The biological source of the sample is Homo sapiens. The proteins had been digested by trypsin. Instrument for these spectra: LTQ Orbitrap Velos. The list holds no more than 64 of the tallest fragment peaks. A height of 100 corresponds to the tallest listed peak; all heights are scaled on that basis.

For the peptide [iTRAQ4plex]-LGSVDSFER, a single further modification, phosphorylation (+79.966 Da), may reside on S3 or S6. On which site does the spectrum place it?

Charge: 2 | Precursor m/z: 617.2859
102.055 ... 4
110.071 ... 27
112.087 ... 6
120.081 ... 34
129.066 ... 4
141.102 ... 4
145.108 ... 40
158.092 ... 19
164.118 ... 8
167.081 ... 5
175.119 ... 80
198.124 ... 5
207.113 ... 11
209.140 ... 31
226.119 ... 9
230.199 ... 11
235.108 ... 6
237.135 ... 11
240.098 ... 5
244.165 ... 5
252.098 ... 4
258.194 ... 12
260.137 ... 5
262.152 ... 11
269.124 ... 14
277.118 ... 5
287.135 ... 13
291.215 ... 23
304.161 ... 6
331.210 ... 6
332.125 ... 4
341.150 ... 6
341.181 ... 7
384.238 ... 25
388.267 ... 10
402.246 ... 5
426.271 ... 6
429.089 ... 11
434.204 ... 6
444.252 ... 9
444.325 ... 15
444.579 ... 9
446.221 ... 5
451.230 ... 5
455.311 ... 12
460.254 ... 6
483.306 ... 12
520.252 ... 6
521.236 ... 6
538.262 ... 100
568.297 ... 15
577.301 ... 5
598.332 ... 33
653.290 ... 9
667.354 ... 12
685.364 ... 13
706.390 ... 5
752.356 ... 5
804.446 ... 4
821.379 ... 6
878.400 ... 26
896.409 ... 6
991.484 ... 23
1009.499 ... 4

When tested against y4 at 538.262, y5 at 653.290 and y6 at 752.356, the placement at S3 holds and the placement at S6 does not. The site turns out to be S3: [iTRAQ4plex]-LGS[Phospho]VDSFER.

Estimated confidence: secure
Peak labels: 175.119 [y1] | 304.161 [y2] | 451.230 [y3] | 538.262 [y4] | 653.290 [y5] | 752.356 [y6] | 258.194 [b1] | 158.092 [y1-NH3] | 287.135 [y2-NH3] | 434.204 [y3-NH3] | 520.252 [y4-H2O] | 521.236 [y4-NH3] | 821.379 [y7-H3PO4] | 878.400 [y8-H3PO4] | 384.238 [b3-H3PO4] | 483.306 [b4-H3PO4] | 598.332 [b5-H3PO4] | 685.364 [b6-H3PO4] | 230.199 [a1] | 568.297 [precursor-H3PO4++] | 207.113 [internal-SF-CO] | 235.108 [internal-SF] | 277.118 [internal-FE] | 102.055 [Imm-E] | 112.087 [Imm-R-NH3] | 120.081 [Imm-F] | 145.108 [intact tag]